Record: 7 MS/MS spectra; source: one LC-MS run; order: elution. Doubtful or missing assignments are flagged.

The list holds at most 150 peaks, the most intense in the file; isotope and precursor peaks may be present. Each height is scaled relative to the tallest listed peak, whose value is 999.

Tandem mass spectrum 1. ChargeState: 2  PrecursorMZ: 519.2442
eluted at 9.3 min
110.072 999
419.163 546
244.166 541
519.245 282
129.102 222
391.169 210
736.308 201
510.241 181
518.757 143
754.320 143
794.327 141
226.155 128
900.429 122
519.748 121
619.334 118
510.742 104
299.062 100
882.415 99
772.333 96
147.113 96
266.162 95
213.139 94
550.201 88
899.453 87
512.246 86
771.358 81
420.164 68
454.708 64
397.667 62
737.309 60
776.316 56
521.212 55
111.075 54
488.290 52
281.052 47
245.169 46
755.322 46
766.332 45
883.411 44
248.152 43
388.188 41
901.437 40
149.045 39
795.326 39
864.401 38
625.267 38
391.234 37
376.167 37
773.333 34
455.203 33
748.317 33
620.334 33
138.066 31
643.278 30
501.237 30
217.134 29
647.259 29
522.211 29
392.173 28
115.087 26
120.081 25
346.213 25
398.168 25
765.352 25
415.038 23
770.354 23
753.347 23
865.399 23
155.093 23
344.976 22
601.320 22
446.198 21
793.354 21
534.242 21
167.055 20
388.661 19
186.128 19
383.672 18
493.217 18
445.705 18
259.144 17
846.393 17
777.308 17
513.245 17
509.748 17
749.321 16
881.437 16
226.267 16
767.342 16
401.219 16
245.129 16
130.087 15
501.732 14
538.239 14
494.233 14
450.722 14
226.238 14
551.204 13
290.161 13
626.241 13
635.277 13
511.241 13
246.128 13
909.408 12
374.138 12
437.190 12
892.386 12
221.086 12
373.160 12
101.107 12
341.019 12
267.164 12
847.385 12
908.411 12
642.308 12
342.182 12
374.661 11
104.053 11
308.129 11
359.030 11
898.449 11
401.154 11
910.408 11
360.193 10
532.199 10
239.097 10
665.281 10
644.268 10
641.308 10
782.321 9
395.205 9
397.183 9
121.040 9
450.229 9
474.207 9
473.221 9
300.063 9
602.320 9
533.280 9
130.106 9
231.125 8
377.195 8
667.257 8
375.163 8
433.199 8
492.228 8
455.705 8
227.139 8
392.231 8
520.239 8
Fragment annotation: Imm-K = 101.107, Imm-M = 104.053, Imm-H = 110.072, Imm-H+i = 111.075, Imm-F = 120.081, y1-H2O = 129.102, y1-NH3 = 130.087, y1-H2O+i = 130.106, y1 = 147.113, PF-CO internal = 217.134, y2-H2O = 226.155, y2-NH3 = 227.139, y2 = 244.166, PF internal = 245.129, y2+i = 245.169, b2-H2O = 248.152, b2 = 266.162, b2+i = 267.164, PFP internal = 342.182, MPF internal = 376.167, b6-H2O²⁺ = 388.661, a3 = 391.169, y3 = 391.234, a3+i = 392.173, b6²⁺ = 397.667, b6²⁺+i = 398.168, b3-H2O = 401.154, b3 = 419.163, b3+i = 420.164, b7-H2O²⁺ = 437.190, b7²⁺ = 446.198, y7²⁺ = 450.722, MPFP internal = 473.221, y4 = 488.290, precursor-H2O²⁺ = 510.241, precursor-H2O²⁺+i = 510.742, precursor-H2O²⁺+2i = 511.241, precursor²⁺ = 519.245, precursor²⁺+i = 519.748, a4 = 522.211, b4-H2O = 532.199, b4 = 550.201, b4+i = 551.204, y5 = 619.334, y5+i = 620.334, b5 = 647.259, y6-H2O = 754.320, y6-H2O+i = 755.322, a6 = 766.332, a6+i = 767.342, y6 = 772.333, y6+i = 773.333, b6-H2O = 776.316, b6-NH3 = 777.308, b6 = 794.327, b6+i = 795.326, y7-H2O = 882.415, y7-H2O+i = 883.411, y7 = 900.429, y7+i = 901.437
Peptide: HKEMPFPK with an aluminium ion in place of three protons (+23.958 Da) (unlocalised)
Confidence: 0.90
Source protein: Beta-casein (CSN2, P02666)
Position in protein: 121-128

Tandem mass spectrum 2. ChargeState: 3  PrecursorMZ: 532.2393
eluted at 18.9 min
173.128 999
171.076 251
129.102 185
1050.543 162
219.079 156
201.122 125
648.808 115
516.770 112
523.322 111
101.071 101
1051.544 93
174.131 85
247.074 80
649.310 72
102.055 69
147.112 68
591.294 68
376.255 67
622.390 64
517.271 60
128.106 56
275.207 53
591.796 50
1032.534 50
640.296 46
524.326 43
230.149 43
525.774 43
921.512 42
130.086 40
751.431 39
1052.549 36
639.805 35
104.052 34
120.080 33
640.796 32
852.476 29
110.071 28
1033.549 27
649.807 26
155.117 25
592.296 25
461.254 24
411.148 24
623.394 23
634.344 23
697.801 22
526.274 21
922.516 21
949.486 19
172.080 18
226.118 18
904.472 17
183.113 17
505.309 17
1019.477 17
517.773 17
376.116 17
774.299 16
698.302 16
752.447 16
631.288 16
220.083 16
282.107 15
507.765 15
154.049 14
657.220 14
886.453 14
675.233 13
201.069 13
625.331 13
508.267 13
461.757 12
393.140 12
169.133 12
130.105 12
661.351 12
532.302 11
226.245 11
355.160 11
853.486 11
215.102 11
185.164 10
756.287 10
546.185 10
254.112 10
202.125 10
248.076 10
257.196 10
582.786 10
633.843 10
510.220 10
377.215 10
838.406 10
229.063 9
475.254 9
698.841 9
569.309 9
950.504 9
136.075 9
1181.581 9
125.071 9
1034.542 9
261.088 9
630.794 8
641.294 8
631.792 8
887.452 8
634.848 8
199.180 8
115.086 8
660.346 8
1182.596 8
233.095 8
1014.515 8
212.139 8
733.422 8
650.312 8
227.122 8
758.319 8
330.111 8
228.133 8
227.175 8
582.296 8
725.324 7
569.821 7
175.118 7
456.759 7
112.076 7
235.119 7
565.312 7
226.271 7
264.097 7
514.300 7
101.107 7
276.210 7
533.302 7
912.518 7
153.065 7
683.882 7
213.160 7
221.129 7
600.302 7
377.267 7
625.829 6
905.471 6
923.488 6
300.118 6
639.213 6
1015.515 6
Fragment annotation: Imm-K = 101.107, Imm-E = 102.055, Imm-M = 104.052, Imm-F = 120.080, y1-H2O = 129.102, y1-NH3 = 130.086, y1-H2O+i = 130.105, y1 = 147.112, a2 = 173.128, a2+i = 174.131, b2-H2O = 183.113, b2 = 201.122, b2+i = 202.125, TK-H2O internal = 212.139, VD internal = 215.102, DM-CO internal = 219.079, DM-CO internal+i = 220.083, TK internal = 230.149, ME-CO internal = 233.095, DM internal = 247.074, DM internal+i = 248.076, y2-H2O = 257.196, ME internal = 261.088, y2 = 275.207, y2+i = 276.210, DME internal = 376.116, y3 = 376.255, FTK internal = 377.215, y8-H3PO4²⁺ = 461.254, y8-H3PO4²⁺+i = 461.757, y4-H2O = 505.309, y4 = 523.322, y4+i = 524.326, y9-H3PO4²⁺ = 525.774, y9-H3PO4²⁺+i = 526.274, y10-H3PO4²⁺ = 591.294, y10-H3PO4²⁺+i = 591.796, y10-H3PO4²⁺+2i = 592.296, y5 = 622.390, y5+i = 623.394, y11-H3PO4²⁺ = 648.808, y11-H3PO4²⁺+i = 649.310, y11-H3PO4²⁺+2i = 649.807, y11-H3PO4²⁺+3i = 650.312, y11²⁺ = 697.801, y11²⁺+i = 698.302, y6-H2O = 733.422, y6 = 751.431, y7 = 852.476, y7+i = 853.486, y8 = 1019.477, y9-H3PO4 = 1050.543, y9-H3PO4+i = 1051.544, y9-H3PO4+2i = 1052.549, y10-H3PO4 = 1181.581
Peptide: TVDMES[Phospho]TEVFTKK
Confidence: 0.95
Mods: phosphorylation on S6
Elemental formula: C65H108N15O27PS
Precursor error: -2.3 ppm
Cleavages seen: 9 of 12
Source protein: Alpha-S2-casein (CSN1S2, P02663)
Position in protein: 153-165
Stretches of unproven order: T1-V2, D3-E5

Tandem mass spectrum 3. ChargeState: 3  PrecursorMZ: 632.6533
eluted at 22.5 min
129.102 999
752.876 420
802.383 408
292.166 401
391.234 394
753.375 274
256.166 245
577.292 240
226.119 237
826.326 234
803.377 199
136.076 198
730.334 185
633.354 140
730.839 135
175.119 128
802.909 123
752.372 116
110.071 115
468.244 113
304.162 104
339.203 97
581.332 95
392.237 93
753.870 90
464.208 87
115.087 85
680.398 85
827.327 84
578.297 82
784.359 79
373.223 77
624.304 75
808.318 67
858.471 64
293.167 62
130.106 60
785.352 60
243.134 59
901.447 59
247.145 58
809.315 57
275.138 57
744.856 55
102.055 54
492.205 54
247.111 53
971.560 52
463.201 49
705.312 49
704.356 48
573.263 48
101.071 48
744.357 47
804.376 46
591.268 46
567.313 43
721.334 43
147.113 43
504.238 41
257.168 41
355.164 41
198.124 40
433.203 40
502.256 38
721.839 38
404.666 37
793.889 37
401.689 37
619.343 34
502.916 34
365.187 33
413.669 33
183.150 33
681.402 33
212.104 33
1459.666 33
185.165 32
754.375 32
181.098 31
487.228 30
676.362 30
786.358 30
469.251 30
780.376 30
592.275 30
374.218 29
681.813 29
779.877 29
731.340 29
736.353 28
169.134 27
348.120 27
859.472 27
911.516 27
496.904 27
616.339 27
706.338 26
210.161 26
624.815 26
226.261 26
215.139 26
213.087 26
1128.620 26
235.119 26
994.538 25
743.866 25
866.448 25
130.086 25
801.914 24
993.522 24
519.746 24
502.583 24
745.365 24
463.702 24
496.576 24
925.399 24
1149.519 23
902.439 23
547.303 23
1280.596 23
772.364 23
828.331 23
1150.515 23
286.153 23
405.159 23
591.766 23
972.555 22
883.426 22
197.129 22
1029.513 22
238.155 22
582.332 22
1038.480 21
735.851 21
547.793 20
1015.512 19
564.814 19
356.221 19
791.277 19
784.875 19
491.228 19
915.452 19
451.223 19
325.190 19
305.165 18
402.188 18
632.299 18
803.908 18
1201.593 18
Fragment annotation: none made
Peptide: not identified

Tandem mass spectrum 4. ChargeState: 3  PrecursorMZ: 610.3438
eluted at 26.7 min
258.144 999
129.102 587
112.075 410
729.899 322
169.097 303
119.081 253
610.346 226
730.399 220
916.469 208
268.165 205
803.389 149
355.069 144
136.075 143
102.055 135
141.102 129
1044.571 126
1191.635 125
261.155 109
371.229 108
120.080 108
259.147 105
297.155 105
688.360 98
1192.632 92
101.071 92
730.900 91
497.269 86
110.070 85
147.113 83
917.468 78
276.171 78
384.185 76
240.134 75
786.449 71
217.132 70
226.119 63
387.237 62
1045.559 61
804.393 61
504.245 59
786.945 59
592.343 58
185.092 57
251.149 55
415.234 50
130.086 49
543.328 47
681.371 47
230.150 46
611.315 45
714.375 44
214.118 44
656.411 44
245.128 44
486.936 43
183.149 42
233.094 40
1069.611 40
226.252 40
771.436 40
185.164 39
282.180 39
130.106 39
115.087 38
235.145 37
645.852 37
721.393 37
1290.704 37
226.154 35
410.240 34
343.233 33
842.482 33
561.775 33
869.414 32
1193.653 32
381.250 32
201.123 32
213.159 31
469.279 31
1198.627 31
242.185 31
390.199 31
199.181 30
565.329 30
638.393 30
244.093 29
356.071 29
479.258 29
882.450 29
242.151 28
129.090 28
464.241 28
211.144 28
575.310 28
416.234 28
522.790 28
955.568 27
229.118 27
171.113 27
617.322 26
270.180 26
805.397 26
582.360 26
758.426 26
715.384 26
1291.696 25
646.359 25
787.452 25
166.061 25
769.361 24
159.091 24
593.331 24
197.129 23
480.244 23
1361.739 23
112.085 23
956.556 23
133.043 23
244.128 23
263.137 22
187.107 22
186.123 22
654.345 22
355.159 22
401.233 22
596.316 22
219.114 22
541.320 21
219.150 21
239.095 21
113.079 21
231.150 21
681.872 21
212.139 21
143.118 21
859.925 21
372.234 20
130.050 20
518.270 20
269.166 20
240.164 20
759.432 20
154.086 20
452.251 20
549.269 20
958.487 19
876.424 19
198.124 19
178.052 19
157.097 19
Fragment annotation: Imm-E = 102.055, Imm-F = 120.080, y1-H2O = 129.102, y1-NH3 = 130.086, y1-H2O+i = 130.106, y1 = 147.113, a2 = 230.150, b2-H2O = 240.134, y2-NH3 = 244.128, b2 = 258.144, b2+i = 259.147, y2 = 261.155, PAV internal = 268.165, PAV internal+i = 269.166, IPA internal = 282.180, a3 = 343.233, b3 = 371.229, b3+i = 372.234, IPAV internal = 381.250, y3 = 390.199, PAVF internal = 415.234, PAVF internal+i = 416.234, y13³⁺ = 486.936, y4 = 504.245, y9²⁺ = 522.790, PAVFK internal = 543.328, y10²⁺ = 596.316, precursor³⁺ = 610.346, y5 = 617.322, b6 = 638.393, y11²⁺ = 645.852, y11²⁺+i = 646.359, PAVFKI internal = 656.411, y12²⁺ = 681.371, y12²⁺+i = 681.872, y6 = 688.360, y13-NH3²⁺ = 721.393, y13²⁺ = 729.899, y13²⁺+i = 730.399, y13²⁺+2i = 730.900, y14²⁺ = 786.449, y14²⁺+i = 786.945, y14²⁺+2i = 787.452, y7 = 803.389, y7+i = 804.393, y7+2i = 805.397, y8 = 916.469, y8+i = 917.468, y9 = 1044.571, y10 = 1191.635, y10+i = 1192.632, y11 = 1290.704, y11+i = 1291.696, y12 = 1361.739
Peptide: TK[Formyl]IPAVFKIDALNENK
Confidence: 0.90
Mods: formylation on K2
Elemental formula: C83H137N21O25
Precursor error: +0.1 ppm
Cleavages seen: 14 of 15
Source protein: Beta-lactoglobulin (LGB, P02754)
Position in protein: 92-107
Stretches of unproven order: T1-K2

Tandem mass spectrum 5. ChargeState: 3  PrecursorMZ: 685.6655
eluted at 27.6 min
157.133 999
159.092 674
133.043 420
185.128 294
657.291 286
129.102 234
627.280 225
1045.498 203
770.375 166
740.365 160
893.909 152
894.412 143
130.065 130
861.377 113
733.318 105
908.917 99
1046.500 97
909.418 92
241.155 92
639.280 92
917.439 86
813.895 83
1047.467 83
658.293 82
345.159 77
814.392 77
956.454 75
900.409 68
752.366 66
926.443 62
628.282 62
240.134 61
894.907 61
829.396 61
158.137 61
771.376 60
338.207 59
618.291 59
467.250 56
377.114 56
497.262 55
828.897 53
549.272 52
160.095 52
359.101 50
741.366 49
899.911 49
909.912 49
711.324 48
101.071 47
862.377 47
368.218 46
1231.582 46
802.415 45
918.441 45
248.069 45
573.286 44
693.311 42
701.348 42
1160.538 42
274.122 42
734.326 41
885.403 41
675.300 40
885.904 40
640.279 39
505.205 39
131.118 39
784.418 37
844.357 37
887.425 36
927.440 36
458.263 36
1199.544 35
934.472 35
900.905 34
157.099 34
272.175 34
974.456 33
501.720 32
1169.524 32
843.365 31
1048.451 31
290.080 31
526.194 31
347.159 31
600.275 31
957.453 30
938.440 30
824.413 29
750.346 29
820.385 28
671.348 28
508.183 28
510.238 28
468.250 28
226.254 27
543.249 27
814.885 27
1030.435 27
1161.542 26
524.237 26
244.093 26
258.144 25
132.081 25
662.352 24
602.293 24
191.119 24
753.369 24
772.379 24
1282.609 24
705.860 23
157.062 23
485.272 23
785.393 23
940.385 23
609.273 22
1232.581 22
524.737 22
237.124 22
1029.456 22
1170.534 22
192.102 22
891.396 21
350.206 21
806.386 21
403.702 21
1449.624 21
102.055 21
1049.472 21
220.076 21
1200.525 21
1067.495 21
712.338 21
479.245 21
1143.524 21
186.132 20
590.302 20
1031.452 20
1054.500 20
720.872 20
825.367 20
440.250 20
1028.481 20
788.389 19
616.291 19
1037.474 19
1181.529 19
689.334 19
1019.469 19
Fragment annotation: Imm-Q = 101.071, Imm-E = 102.055, Imm-C(cam) = 133.043, a2 = 157.133, a2+i = 158.137, Imm-W = 159.092, Imm-W+i = 160.095, b2 = 185.128, b2+i = 186.132, b3 = 345.159, y4-H2O²⁺ = 347.159, C[Carbamidomethyl]SE-H2O internal = 359.101, C[Carbamidomethyl]SE internal = 377.114, y5-H2O²⁺ = 403.702, SEKL internal = 458.263, KLDQ internal = 485.272, C[Carbamidomethyl]SEK internal = 505.205, b10²⁺ = 616.291, b6 = 689.334, y4-H2O = 693.311, y4 = 711.324, b7-NH3 = 785.393, b7 = 802.415, y5 = 824.413, b8-NH3 = 900.409, b8 = 917.439, b8+i = 918.441, b9-NH3 = 1028.481, b9 = 1045.498, b9+i = 1046.500, b10 = 1231.582, b10+i = 1232.581
Peptide: ALC[Carbamidomethyl]SEKLDQWLC[Carbamidomethyl]EK[Hex]L
Confidence: 0.90
Mods: carbamidomethylation on C3, carbamidomethylation on C12 and a hexose on K14
Elemental formula: C88H143N21O31S2
Precursor error: +2.3 ppm
Cleavages seen: 8 of 14
Source protein: Alpha-lactalbumin (LALBA, P00711)
Position in protein: 128-142
Stretches of unproven order: A1-L2, S4-K6, C12-L15

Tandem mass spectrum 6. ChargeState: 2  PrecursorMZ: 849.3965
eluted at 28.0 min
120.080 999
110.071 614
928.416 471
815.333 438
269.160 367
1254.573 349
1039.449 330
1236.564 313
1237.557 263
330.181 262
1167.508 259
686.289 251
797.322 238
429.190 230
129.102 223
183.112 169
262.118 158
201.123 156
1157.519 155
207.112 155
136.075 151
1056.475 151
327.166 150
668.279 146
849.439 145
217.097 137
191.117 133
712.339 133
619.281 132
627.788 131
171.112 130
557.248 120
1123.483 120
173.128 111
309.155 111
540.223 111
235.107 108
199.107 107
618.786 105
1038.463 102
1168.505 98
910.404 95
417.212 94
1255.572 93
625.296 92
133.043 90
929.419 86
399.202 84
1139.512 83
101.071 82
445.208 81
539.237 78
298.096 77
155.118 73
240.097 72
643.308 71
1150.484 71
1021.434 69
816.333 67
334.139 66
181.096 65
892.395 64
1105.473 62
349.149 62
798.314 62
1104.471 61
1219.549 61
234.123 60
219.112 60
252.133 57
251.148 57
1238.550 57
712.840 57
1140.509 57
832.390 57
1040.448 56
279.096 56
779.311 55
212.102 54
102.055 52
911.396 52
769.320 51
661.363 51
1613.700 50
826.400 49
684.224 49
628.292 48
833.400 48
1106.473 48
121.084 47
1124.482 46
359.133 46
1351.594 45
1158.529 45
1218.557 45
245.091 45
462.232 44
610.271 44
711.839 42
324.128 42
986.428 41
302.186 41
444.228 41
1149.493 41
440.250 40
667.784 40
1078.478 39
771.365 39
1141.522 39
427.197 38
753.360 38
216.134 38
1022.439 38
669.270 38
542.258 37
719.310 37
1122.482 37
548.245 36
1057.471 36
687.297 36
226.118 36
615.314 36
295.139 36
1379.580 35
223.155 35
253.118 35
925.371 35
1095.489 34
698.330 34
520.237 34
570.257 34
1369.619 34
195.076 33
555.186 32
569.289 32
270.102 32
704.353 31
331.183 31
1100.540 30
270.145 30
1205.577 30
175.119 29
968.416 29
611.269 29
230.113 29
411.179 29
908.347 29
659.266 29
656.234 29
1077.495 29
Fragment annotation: Imm-Q = 101.071, Imm-E = 102.055, Imm-H = 110.071, Imm-F = 120.080, Imm-F+i = 121.084, Imm-C(cam) = 133.043, a2 = 173.128, PT[Dehydrated] internal = 181.096, b2-H2O = 183.112, b2 = 201.123, SF-CO internal = 207.112, NP internal = 212.102, SF-H2O internal = 217.097, FN-CO internal = 234.123, SF internal = 235.107, y2-H2O = 251.148, FN internal = 262.118, y2 = 269.160, C[Carbamidomethyl]H-CO internal = 270.102, NPT[Dehydrated] internal = 295.139, C[Carbamidomethyl]H internal = 298.096, PT[Dehydrated]Q internal = 309.155, b3-H2O = 330.181, b3-H2O+i = 331.183, SFN internal = 349.149, y3-H2O = 411.179, y3 = 429.190, b4-H2O = 444.228, b4-NH3 = 445.208, b4 = 462.232, y4-H2O = 539.237, y4-NH3 = 540.223, b5-NH3 = 542.258, y4 = 557.248, y9²⁺ = 570.257, y10-NH3²⁺ = 610.271, y10²⁺ = 618.786, b6-NH3 = 625.296, y5-H2O = 668.279, y5-NH3 = 669.270, y5 = 686.289, y5+i = 687.297, b7-NH3 = 753.360, y6-H2O = 797.322, y6-NH3 = 798.314, y6 = 815.333, y6+i = 816.333, y7-H2O = 910.404, y7-NH3 = 911.396, y7 = 928.416, y7+i = 929.419, y8-H2O = 1038.463, y8-NH3 = 1039.449, y8-NH3+i = 1040.448, y8 = 1056.475, y8+i = 1057.471, y9-NH3 = 1122.482, y9 = 1139.512, y9+i = 1140.509, y9+2i = 1141.522, y10-H2O = 1218.557, y10 = 1236.564, y10+i = 1237.557, y10+2i = 1238.550
Peptide: LSFNPT[Dehydrated]QLEEQC[Carbamidomethyl]HI
Confidence: 0.85
Other contenders: anything else (0.15)
Mods: dehydration on T6 and carbamidomethylation on C12
Elemental formula: C74H112N20O24S
Precursor error: -5.6 ppm
Cleavages seen: 10 of 13
Source protein: Beta-lactoglobulin (LGB, P02754)
Position in protein: 165-178
Stretches of unproven order: L1-S2, F3-N4, H13-I14

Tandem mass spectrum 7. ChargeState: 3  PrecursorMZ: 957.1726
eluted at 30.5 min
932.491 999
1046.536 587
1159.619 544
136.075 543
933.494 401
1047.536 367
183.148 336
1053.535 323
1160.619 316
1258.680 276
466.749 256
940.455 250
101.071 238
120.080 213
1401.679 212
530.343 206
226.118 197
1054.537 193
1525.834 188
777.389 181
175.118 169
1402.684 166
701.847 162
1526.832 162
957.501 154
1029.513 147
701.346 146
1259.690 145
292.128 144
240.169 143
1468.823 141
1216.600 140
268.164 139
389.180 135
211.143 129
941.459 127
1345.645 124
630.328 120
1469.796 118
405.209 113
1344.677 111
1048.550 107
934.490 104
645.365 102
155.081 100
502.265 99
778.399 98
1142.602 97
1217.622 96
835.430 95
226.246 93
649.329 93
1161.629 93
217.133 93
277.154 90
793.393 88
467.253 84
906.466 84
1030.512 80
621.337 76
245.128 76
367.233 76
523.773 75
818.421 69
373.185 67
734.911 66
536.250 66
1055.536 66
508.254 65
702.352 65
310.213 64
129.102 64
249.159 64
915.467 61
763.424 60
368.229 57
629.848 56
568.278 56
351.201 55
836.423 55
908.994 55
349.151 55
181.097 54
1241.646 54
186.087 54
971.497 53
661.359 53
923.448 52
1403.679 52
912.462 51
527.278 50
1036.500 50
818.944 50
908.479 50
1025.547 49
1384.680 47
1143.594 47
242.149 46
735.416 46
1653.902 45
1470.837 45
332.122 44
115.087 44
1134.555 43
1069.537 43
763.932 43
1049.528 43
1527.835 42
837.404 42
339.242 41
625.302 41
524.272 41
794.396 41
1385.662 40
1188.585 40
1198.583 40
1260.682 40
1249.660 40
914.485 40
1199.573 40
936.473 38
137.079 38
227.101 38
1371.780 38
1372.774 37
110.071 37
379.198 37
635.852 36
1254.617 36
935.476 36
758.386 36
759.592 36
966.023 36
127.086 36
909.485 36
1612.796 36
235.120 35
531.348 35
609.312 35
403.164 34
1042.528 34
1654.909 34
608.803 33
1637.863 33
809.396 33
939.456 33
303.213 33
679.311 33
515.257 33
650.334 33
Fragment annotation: Imm-Q = 101.071, Imm-F = 120.080, GP-CO internal = 127.086, Imm-Y = 136.075, Imm-Y+i = 137.079, GP internal = 155.081, y1 = 175.118, PI-CO internal = 183.148, QG internal = 186.087, PI internal = 211.143, a2 = 217.133, PQ internal = 226.118, LQ internal = 242.149, b2 = 245.128, YL-CO internal = 249.159, GPI internal = 268.164, YL internal = 277.154, QY internal = 292.128, y2 = 303.213, PIV internal = 310.213, YQG internal = 349.151, GPIV internal = 367.233, b3 = 373.185, PQY internal = 389.180, QYL internal = 405.209, y7²⁺ = 466.749, y7²⁺+i = 467.253, PQYL internal = 502.265, a4 = 508.254, y8-NH3²⁺ = 515.257, y8²⁺ = 523.773, y8²⁺+i = 524.272, y4 = 530.343, y4+i = 531.348, b4 = 536.250, YLQY internal = 568.278, y10-NH3²⁺ = 621.337, y10²⁺ = 629.848, y5 = 645.365, b5 = 649.329, b5+i = 650.334, y12²⁺ = 734.911, y12²⁺+i = 735.416, PW[Trp->Kynurenin]DQVK internal = 758.386, y13²⁺ = 763.424, y13²⁺+i = 763.932, b6 = 777.389, b6+i = 778.399, y6-NH3 = 818.421, y14-NH3²⁺ = 818.944, y6 = 835.430, y15²⁺ = 908.994, a7 = 912.462, y7-H2O = 914.485, y7-NH3 = 915.467, y7 = 932.491, y7+i = 933.494, y7+2i = 934.490, b7 = 940.455, b7+i = 941.459, a8 = 1025.547, y8-NH3 = 1029.513, y8-NH3+i = 1030.512, b8-NH3 = 1036.500, y8 = 1046.536, y8+i = 1047.536, b8 = 1053.535, b8+i = 1054.537, b8+2i = 1055.536, y9-NH3 = 1142.602, y9 = 1159.619, y9+i = 1160.619, y9+2i = 1161.629, b9-H2O = 1198.583, b9 = 1216.600, y10-NH3 = 1241.646, y10 = 1258.680, y10+i = 1259.690, y11 = 1371.780, y11+i = 1372.774, b11 = 1401.679, b11+i = 1402.684, b11+2i = 1403.679, y12 = 1468.823, y13 = 1525.834, y13+i = 1526.832, y13+2i = 1527.835, y14 = 1653.902, y14+i = 1654.909
Peptide: FPQYLQYLYQGPIVLNPW[Trp->Kynurenin]DQVKR
Confidence: 0.85
Other contenders: anything else (0.15)
Mods: oxidation to kynurenine on W18
Elemental formula: C137H201N33O35
Precursor error: -0.1 ppm
Cleavages seen: 20 of 22
Source protein: Alpha-S2-casein (CSN1S2, P02663)
Position in protein: 107-129
Stretches of unproven order: F1-P2, Q20-V21

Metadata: Origin (species): Homo sapiens. Experimental condition: material: ancient tooth. Protease: trypsin. Which instrument? Orbitrap Exploris 480.